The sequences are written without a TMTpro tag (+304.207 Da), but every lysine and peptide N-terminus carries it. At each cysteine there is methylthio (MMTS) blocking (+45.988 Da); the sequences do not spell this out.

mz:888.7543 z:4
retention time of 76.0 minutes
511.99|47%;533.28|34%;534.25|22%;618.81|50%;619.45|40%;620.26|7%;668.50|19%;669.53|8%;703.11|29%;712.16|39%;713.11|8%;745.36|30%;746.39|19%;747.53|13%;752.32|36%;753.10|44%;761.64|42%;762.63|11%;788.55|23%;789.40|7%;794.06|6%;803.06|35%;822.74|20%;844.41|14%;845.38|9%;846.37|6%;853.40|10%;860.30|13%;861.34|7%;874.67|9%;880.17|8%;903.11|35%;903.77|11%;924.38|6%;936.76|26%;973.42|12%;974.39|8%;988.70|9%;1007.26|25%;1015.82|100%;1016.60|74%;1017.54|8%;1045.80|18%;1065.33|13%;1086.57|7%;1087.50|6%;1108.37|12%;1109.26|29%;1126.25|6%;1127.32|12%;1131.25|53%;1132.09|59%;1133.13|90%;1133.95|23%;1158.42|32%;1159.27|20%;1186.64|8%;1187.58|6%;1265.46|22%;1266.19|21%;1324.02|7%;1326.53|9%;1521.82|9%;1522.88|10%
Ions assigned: b4++ 511.99, y4 533.28, b6++ 618.81, b7++ 668.50, b8++ 712.16, y6 745.36, y6 isotope 746.39, b9++ 761.64, y11++ 788.55, b15+++ or a2 822.74, y7 844.41, y7 isotope 845.38, y12++ 853.40, b16+++ 860.30, b11++ 874.67, b12++ 924.38, y8 973.42, y8 isotope 974.39, b13++ 988.70, y15++ 1015.82, y16++ 1065.33, y9 1086.57, y18++ 1158.42, y20++ 1265.46, b9 1521.82, b9 isotope 1522.88
Leading candidate: IKGDVDVSVPEVEGKLEVPDMNIR at M+1 - 60%; IKGDVDVSVPEVEGKLEVPDMN(deam)IR - 10%; something else - 30%
The extra dalton could be deamidation or an isotope peak.

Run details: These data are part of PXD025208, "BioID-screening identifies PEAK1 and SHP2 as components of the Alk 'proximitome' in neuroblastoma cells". Origin (species): Homo sapiens. Experimental condition: strain: neuroblastoma cell line expressing inducible ALK-BirA*; material: cells; extract: streptavidin pull-down of biotinylated proteins. Protease for the digest: trypsin. The mass spectrometer used was Orbitrap Fusion Lumos, with CID as the fragmentation method. Expect fragment mass errors of up to 0.5 m/z.